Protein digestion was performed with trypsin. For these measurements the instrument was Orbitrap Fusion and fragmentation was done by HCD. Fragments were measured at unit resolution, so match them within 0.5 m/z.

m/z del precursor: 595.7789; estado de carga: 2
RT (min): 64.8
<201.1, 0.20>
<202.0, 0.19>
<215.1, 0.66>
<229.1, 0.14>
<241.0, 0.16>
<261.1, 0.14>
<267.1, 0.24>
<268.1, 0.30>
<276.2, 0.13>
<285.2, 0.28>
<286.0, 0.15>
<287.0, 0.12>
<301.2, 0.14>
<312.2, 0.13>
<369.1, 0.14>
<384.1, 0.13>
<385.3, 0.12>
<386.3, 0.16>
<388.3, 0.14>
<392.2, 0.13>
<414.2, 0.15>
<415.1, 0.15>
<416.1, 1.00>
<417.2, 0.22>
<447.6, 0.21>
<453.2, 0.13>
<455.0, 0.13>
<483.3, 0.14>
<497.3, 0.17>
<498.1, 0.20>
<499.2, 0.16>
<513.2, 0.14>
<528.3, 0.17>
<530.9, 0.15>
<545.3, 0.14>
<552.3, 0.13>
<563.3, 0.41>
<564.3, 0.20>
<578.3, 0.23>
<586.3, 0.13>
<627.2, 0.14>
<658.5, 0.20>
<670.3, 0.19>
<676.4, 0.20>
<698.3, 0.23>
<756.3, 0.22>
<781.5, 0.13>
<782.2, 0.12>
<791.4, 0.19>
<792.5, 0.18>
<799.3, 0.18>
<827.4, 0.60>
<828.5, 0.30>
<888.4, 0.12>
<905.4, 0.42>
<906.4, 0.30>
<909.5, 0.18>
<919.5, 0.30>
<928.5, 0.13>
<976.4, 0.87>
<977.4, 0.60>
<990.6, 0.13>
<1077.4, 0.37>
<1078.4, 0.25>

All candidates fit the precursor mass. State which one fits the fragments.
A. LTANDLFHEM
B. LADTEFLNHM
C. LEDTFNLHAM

A: LTANDLFHEM. Number of matched b and y ions: 10 for A, 2 for B and 2 for C.

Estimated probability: 0.99
Marked peaks:
y3: 416.1
y4: 563.3
y5: 676.4
y6: 791.4
y7: 905.4
y7++: 453.2
y8: 976.4
y9: 1077.4
b2: 215.1
y2-H2O: 261.1
y7-NH3: 888.4
b3-H2O: 268.1
b5-H2O: 497.3
y3 13C: 417.2
y4 13C: 564.3
y7 13C: 906.4
y8 13C: 977.4
y9 13C: 1078.4